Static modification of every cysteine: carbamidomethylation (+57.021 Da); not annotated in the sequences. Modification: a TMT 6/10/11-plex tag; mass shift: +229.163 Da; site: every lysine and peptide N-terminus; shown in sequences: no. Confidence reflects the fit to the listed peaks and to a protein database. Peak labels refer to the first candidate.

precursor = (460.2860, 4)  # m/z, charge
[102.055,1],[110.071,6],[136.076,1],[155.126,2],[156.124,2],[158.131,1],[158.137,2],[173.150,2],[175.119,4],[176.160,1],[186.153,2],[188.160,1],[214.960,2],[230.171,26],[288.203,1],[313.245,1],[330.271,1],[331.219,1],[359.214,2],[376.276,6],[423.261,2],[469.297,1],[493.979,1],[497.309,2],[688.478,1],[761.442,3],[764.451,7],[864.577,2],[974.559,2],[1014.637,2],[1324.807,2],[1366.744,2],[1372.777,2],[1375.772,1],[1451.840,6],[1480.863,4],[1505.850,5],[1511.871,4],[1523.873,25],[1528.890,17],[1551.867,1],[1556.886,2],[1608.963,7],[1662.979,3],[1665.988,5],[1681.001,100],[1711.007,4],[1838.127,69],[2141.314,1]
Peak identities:
m/z 1838.127: precursor
m/z 230.171: tag ion
m/z 376.276: y_1
m/z 864.577: y_3
m/z 359.214: b_1
m/z 974.559: b_4
m/z 497.309: y_4^2
m/z 423.261: b_3^2
m/z 102.055: imm E
m/z 688.478: a_2
m/z 493.979: y_6^3
m/z 331.219: a_1
What it could be:
1. EKEEMKK (prob. 90%)
Mass error: -0.3 ppm
Matched intensity: 33%
Backbone bonds with an ion: 4 of 6
From protein: Coiled-coil domain-containing protein 25 (CCDC25, Q86WR0)
Species: Homo sapiens
Precursor neutral mass: 1837.115 Da
Stretches of unproven order: K2-E3, M5-K6

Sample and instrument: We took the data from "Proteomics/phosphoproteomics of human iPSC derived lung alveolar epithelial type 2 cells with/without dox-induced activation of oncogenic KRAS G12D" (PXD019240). Material from Homo sapiens was analysed. The sample was digested using trypsin. The data come from Q Exactive HF-X. Fragment peaks have been charge-reduced to 1+ wherever their charge could be determined.